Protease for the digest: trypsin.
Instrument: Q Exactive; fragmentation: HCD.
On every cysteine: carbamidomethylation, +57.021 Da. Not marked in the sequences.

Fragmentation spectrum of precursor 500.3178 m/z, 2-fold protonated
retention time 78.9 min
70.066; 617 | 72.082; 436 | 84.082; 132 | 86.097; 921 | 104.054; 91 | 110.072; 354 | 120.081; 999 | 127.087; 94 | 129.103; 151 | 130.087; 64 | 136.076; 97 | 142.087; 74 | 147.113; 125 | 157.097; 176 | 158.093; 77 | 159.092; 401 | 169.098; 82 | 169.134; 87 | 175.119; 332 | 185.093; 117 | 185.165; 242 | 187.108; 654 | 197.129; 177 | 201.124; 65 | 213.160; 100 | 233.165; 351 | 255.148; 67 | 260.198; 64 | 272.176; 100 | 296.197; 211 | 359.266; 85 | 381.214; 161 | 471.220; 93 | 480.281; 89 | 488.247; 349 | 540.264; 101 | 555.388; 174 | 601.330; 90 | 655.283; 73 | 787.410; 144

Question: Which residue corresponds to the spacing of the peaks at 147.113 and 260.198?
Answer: The difference is 113.085, which corresponds to leucine or isoleucine (L/I), residue mass 113.084.

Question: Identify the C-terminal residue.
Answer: The residue is lysine (K).

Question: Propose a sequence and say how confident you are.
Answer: FLPSPVVIK
Certainty: 0.99
Next best: none found

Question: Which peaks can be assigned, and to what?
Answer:
147.11: y1
260.20: y2
359.27: y3
555.39: y5
129.10: y1-18
130.09: y1-17
233.17: a2
157.10: int. PS-28
169.13: int. PV-28
185.09: int. PS
185.17: int. VI-28
197.13: int. PV
213.16: int. VI
296.20: int. PVV
381.21: int. PSPV
480.28: int. PSPVV
70.07: P immonium
72.08: V immonium
84.08: K-17 immonium
86.10: L/I immonium
120.08: F immonium

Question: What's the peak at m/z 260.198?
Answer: Ion: y2. m/z: 260.198. Corresponds to the last 2 residues (IK), charge 1+.

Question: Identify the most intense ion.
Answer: Peak m/z 120.081 -> F immonium: the immonium ion of phenylalanine.